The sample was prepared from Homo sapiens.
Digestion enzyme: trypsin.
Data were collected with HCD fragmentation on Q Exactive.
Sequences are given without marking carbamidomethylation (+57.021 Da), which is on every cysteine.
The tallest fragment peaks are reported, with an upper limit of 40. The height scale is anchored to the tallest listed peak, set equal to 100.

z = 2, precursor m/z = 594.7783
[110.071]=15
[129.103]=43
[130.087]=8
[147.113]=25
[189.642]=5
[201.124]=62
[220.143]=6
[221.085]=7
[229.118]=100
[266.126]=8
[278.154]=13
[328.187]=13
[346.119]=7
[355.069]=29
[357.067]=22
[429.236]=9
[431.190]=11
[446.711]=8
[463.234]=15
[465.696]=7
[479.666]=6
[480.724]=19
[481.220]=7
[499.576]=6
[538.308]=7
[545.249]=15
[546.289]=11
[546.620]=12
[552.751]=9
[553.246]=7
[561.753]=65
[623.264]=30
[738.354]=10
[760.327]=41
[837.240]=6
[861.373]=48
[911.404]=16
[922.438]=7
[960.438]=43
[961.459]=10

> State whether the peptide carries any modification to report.
Modifications to report: none.

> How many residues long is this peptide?
Number of residues: 10.

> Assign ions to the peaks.
110.071: imm. H, 129.103: y1-H2O, 130.087: y1-NH3, 147.113: y1, 201.124: a2, 229.118: b2, 278.154: y2, 328.187: b3, 346.119: CGQ internal, 429.236: b4, 431.190: y7^2, 463.234: y4, 480.724: y8^2, 545.249: y9^2, 623.264: y5, 760.327: y6, 861.373: y7, 911.404: b8, 960.438: y8

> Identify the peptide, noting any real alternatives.
VEVTHCGQMK
Confidence: firm, 99%

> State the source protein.
Protein argonaute-4 (AGO4, Q9HCK5), residues 257 to 266; number of other genes with the same peptide: 1.

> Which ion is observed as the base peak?
m/z 229.118, ion b2, the first 2 residues (VE), charge 1+.